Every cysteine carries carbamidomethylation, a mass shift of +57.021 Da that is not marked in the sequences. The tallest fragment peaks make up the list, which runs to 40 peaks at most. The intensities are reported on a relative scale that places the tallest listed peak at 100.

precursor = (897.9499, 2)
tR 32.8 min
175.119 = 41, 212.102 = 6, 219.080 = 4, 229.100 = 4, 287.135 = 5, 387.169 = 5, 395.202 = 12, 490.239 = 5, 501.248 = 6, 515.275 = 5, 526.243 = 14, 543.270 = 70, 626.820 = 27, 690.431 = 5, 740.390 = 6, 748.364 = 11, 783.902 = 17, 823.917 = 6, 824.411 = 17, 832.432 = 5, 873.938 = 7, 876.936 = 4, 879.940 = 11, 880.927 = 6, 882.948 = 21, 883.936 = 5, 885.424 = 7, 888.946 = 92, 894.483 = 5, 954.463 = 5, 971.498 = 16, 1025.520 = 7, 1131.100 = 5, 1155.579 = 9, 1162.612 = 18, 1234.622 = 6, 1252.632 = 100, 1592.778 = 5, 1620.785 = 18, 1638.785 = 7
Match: MPSARPPSPPLSSWER (confidence 99%)
Precursor error: -1.7 ppm
Protein's organism: Homo sapiens
Precursor neutral mass: 1793.885 Da
Peak annotations: 175.119: y1 | 490.239: y3 | 971.498: y8 | 1155.579: y10 | 1252.632: y11 | 626.820: y11^2+ | 740.390: y13^2+ | 783.902: y14^2+ | 832.432: y15^2+ | 229.100: b2 | 387.169: b4 | 543.270: b5 | 824.411: b8 | 1620.785: b15 | 287.135: y2-NH3 | 954.463: y8-NH3 | 1234.622: y11-H2O | 823.917: y15-NH3^2+ | 526.243: b5-NH3 | 501.248: b10-NH3^2+ | 515.275: a5 | 1592.778: a15 | 888.946: precursor-H2O^2+

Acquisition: The protease here was trypsin. The mass spectrometer used for acquisition was Orbitrap Fusion.